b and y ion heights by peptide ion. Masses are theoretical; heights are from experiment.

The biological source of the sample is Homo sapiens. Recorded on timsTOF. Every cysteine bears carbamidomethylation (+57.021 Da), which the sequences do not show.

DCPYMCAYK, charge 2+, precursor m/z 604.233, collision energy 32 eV
(276.065) 237 (b2)
(310.176) 250 (y2)
(373.118) 73 (b3)
(381.213) 91 (y3)
(536.181) 182 (b4)
(541.244) 315 (y4)
(672.284) 878 (y5)
(835.348) 204 (y6)
(932.400) 999 (y7)
(1092.431) 98 (y8)

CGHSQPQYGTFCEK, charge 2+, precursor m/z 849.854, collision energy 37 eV
(436.186) 207 (y3)
(570.209) 999 (b5)
(583.254) 240 (y4)
(667.262) 154 (b6)
(684.302) 600 (y5)
(741.324) 259 (y6)
(795.320) 380 (b7)
(1129.498) 178 (y9)

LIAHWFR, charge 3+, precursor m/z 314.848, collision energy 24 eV
(322.187) 999 (y2)
(323.166) 882 (y4^2)
(358.685) 685 (y5^2)
(508.267) 408 (y3)
(645.326) 248 (y4)
(716.363) 445 (y5)

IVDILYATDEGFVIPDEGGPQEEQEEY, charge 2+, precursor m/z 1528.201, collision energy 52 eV
(440.166) 420 (y3)
(441.271) 546 (b4)
(554.355) 999 (b5)
(568.225) 487 (y4)
(717.418) 663 (b6)
(788.455) 353 (b7)
(826.310) 420 (y6)
(889.503) 378 (b8)
(1004.530) 504 (b9)
(1051.422) 680 (y8)
(1133.573) 588 (b10)
(1165.464) 353 (y10)
(1190.594) 688 (b11)
(1294.507) 319 (y11)
(1337.662) 243 (b12)
(1436.731) 235 (b13)
(1506.587) 437 (y13)
(1549.815) 285 (b14)
(1619.671) 453 (y14)

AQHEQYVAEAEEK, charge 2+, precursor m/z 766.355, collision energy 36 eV
(276.155) 685 (y2)
(337.162) 951 (b3)
(405.198) 323 (y3)
(466.204) 333 (b4)
(476.235) 999 (y4)
(594.263) 495 (b5)
(605.278) 723 (y5)
(676.315) 989 (y6)
(757.326) 495 (b6)
(775.383) 571 (y7)
(856.395) 676 (b7)
(927.432) 932 (b8)
(938.447) 514 (y8)
(1056.474) 380 (b9)
(1066.505) 780 (y9)
(1195.548) 533 (y10)
(1256.554) 533 (b11)
(1332.607) 733 (y11)
(1385.597) 419 (b12)

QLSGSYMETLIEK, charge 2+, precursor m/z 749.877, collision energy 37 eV
(242.150) 372 (b2)
(276.155) 289 (y2)
(329.182) 303 (b3)
(389.239) 999 (y3)
(473.235) 964 (b5)
(502.324) 365 (y4)
(603.371) 593 (y5)
(636.299) 964 (b6)
(732.414) 413 (y6)
(767.339) 234 (b7)
(863.454) 310 (y7)
(997.430) 620 (b9)
(1026.518) 351 (y8)
(1113.550) 531 (y9)
(1170.571) 379 (y10)
(1257.603) 572 (y11)

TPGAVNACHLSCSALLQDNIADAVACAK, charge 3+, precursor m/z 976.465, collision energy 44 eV
(256.129) 284 (b3)
(327.166) 263 (b4)
(378.181) 395 (y3)
(426.235) 255 (b5)
(449.218) 284 (y4)
(454.706) 563 (b9^2)
(511.248) 411 (b10^2)
(540.278) 255 (b6)
(548.286) 354 (y5)
(554.764) 654 (b11^2)
(611.315) 395 (b7)
(619.323) 255 (y6)
(634.779) 559 (b12^2)
(678.295) 218 (b13^2)
(694.846) 625 (y13^2)
(713.814) 974 (b14^2)
(734.350) 382 (y7)
(751.388) 127 (y14^2)
(770.356) 707 (b15^2)
(771.345) 407 (b8)
(805.387) 403 (y8)
(826.898) 991 (b16^2)
(830.422) 156 (y16^2)
(890.927) 255 (b17^2)
(908.404) 169 (b9)
(918.471) 214 (y9)
(948.441) 999 (b18^2)
(1005.462) 423 (b19^2)
(1021.488) 230 (b10)
(1032.514) 362 (y10)
(1062.004) 637 (b20^2)
(1147.541) 280 (y11)
(1155.036) 271 (b22^2)
(1190.555) 358 (b23^2)
(1240.089) 214 (b24^2)
(1268.551) 275 (b12)
(1275.600) 234 (y12)
(1275.607) 173 (b25^2)
(1301.115) 308 (y24^2)
(1355.583) 354 (b13)
(1388.684) 103 (y13)
(1413.670) 530 (y27^2)
(1426.620) 275 (b14)
(1501.768) 177 (y14)
(1539.704) 308 (b15)
(1652.788) 214 (b16)